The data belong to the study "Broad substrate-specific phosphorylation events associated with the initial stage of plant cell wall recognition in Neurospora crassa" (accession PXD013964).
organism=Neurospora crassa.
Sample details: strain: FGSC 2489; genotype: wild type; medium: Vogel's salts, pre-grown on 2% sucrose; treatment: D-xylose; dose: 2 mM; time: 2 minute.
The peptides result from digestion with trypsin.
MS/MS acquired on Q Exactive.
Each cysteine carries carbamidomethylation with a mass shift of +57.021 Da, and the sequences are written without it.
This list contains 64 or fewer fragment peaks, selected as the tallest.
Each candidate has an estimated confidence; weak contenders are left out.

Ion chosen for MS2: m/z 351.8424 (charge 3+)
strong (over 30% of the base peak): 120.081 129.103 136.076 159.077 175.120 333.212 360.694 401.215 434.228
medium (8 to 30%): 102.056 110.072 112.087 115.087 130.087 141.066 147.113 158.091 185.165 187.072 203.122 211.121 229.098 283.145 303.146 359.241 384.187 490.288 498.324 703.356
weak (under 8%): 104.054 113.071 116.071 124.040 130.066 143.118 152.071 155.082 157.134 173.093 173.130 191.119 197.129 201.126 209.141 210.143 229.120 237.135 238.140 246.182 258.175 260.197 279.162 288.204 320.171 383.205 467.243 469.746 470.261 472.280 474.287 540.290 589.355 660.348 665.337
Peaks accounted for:
y1	175.120
y3	401.215
y4^2	279.162
y5^2	360.694
y6^2	434.228
y7^2	469.746
b2	187.072
y1-17	158.091
y3-18	383.205
y3-17	384.187
y4-17	540.290
y5-17	703.356
a2	159.077
internal YR	320.171
internal FYR	467.243
Imm-E	102.056
Imm-R-17	112.087
Imm-F	120.081
Imm-Y	136.076
Peptide: DAFYRPER
Confidence in the match: 0.99
Could also be: none in contention
Monoisotopic mass: 1052.5039 Da | Intensity explained: 54% | Bond coverage: 6 of 7 | From protein: Mitochondrial-processing peptidase subunit alpha (mpp, P23955) | Taxon: Neurospora crassa | Residues the ladder does not order: P6-E7